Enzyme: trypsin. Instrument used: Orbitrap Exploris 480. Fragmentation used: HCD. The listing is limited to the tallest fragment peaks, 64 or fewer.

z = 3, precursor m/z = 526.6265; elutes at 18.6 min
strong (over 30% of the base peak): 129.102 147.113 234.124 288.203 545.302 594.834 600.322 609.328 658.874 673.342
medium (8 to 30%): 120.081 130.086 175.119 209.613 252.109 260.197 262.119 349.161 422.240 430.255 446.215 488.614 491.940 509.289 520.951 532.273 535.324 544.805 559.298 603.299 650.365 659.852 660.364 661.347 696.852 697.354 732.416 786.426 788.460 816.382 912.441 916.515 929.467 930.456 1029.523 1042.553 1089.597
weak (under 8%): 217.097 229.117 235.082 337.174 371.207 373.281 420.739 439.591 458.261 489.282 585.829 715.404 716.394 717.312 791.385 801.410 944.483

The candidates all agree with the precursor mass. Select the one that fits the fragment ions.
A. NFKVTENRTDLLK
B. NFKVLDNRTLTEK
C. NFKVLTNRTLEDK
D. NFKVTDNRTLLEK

Option: A; peptide: NFKVTENRTDLLK.

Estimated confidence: 99%
Fragment matches:
  120.081 immonium F
  129.102 y1-H2O
  130.086 y1-NH3
  147.113 y1
  234.124 a2
  260.197 y2
  262.119 b2
  373.281 y3
  430.255 y7(2+)
  439.591 y11(3+)
  458.261 internal KVTE
  488.614 y12(3+)
  489.282 b4
  520.951 parent-NH3(3+)
  545.302 y9(2+)
  585.829 y10-H2O(2+)
  594.834 y10(2+)
  603.299 b10(2+)
  650.365 y11-NH3(2+)
  658.874 y11(2+)
  732.416 y12(2+)
  816.382 b7-NH3
  1089.597 y9
Probably co-isolated: NHPPLNLVEATQKKEDIR (4+), giving y1 175.119, b2 252.109, y2 288.203, b3 349.161, b4 446.215, y4 532.273, b5 559.298, y5 660.364, b6 673.342, b7 786.426, y6 788.460